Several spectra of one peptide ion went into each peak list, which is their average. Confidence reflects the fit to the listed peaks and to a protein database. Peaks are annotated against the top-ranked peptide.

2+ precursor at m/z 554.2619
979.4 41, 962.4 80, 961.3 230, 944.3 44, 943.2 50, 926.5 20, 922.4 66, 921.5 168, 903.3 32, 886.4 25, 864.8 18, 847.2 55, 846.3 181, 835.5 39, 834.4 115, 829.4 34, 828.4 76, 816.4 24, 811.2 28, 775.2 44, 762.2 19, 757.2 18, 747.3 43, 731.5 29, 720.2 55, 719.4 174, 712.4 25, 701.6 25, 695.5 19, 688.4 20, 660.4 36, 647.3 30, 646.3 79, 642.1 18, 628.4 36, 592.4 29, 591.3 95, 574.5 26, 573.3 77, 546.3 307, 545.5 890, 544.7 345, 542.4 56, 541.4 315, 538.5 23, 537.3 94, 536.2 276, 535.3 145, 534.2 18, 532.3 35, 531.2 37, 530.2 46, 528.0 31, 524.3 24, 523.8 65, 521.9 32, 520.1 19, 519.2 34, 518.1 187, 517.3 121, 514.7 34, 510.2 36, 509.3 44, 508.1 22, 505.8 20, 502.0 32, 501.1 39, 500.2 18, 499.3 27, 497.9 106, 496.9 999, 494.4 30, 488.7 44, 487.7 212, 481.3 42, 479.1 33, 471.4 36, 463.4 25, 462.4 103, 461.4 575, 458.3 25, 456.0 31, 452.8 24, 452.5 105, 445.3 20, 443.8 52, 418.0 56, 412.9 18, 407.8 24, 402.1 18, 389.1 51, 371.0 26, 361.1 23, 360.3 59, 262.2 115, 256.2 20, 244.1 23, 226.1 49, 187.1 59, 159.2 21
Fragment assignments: b2+ 187.1, y2-H2O+ 244.1, b3-H2O+ 256.2, y2+ 262.2, b4+ 389.1, y8++ 461.4, y9++ 496.9, b5-H2O+ 499.3, b5+ 517.3, precursor-H2O++ 545.5, y5-H2O+ 573.3, y5+ 591.3, y5+ M+1 592.4, b6+ 646.3, b6+ M+1 647.3, y6+ 719.4, b7+ 747.3, y7-H2O+ 816.4, b8-H2O+ 828.4, y7+ 834.4, y7+ M+1 835.5, b8+ 846.3, b8+ M+1 847.2, y8+ 921.5, y8+ M+1 922.4, b9+ 961.3, b9+ M+1 962.4
Likeliest peptide: DASDKETVDK - very high, 99%
Elemental formula: C44H74N12O21 | Explained intensity: 52% | Protein's organism: Schizosaccharomyces pombe

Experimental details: Material from Schizosaccharomyces pombe was analysed. Dissociation method: CID. The fragment scans are low resolution (about ±0.5 m/z).